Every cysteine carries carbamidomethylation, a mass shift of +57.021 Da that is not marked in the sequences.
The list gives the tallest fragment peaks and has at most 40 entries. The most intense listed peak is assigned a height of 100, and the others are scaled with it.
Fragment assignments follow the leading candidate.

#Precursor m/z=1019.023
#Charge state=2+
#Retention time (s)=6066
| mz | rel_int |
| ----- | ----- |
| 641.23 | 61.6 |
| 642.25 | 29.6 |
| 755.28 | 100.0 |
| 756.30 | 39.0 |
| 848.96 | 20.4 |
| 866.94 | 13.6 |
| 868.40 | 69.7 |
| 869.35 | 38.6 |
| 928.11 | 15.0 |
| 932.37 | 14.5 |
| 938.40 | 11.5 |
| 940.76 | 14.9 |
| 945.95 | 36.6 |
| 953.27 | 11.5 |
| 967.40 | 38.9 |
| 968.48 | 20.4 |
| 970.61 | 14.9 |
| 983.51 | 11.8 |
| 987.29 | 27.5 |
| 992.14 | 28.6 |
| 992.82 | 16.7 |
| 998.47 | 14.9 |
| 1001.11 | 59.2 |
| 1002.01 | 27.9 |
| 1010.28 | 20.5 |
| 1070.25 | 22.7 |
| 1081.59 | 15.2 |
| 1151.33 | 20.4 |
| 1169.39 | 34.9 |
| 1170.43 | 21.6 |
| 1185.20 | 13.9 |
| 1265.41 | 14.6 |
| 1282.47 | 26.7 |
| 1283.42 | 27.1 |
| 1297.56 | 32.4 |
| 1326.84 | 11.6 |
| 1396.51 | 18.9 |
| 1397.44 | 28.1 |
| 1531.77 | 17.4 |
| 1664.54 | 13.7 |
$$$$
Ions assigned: 641.23 = y(6), 642.25 = y(6) 13C, 755.28 = y(7), 756.30 = y(7) 13C, 868.40 = y(8), 869.35 = y(8) 13C, 953.27 = y(17)++, 967.40 = y(9), 968.48 = y(9) 13C, 1070.25 = b(9), 1151.33 = b(10)-H2O, 1169.39 = b(10), 1170.43 = b(10) 13C, 1282.47 = b(11), 1396.51 = b(12)
Peptide: MEM[Oxidation]VSFSELVLNPVAQVK (80%) / M[Oxidation]EMVSFSELVLNPVAQVK (10%)
Positional isomers that this scan does not fully resolve.
Protein: Cytochrome bd-I ubiquinol oxidase subunit 1 (cydA, P0ABJ9)
Residues: 166-183
Protein's organism: Escherichia coli
Observed mass: 2036.031 Da

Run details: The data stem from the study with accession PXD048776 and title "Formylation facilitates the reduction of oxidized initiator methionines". Origin (species): Escherichia coli. Sample details: method: C18 nanoLC, Orbitrap Fusion Lumos, positive mode, DDA CID. Cleaved with trypsin. Fragmentation was done with CID. Fragment m/z values are accurate only to about 0.5.